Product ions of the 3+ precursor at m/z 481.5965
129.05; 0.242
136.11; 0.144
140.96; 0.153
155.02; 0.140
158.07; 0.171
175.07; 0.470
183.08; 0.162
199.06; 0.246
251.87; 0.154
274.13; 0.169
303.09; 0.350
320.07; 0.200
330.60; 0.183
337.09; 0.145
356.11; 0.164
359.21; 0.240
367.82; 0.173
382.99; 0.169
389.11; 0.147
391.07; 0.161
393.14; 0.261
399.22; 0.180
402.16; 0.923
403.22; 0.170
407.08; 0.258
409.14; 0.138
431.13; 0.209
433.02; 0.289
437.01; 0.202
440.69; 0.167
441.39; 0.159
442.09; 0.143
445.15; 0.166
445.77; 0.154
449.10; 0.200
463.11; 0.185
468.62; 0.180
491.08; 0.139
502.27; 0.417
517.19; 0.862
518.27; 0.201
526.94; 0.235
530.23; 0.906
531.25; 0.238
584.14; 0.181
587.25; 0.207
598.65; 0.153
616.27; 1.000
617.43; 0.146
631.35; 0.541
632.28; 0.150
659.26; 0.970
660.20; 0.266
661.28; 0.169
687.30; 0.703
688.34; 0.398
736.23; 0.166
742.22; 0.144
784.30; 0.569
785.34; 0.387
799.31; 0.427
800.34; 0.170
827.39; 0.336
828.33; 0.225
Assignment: AAAVEQLTIWGQR (prob. 0.90)
Chemical formula: C64H103N19O19; Precursor mass error: -0.1 ppm; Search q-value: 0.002; Species: Trichodesmium erythraeum; Neutral mass: 1441.768 Da
Peak identities: 659.26 y5, 784.30 b8, 175.07 y1, 303.09 y2, 660.20 y5 13C, 449.10 b9++, 442.09 b5

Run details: Sample source (organism): Trichodesmium erythraeum IMS101. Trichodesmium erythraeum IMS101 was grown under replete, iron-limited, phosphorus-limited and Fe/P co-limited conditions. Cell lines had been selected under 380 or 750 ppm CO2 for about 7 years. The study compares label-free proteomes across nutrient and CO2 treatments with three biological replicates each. Sample conditions: strain: IMS101. The protein sample was treated with trypsin for digestion. Which instrument? Orbitrap Fusion. MS2 resolution: low (0.5 m/z tolerance).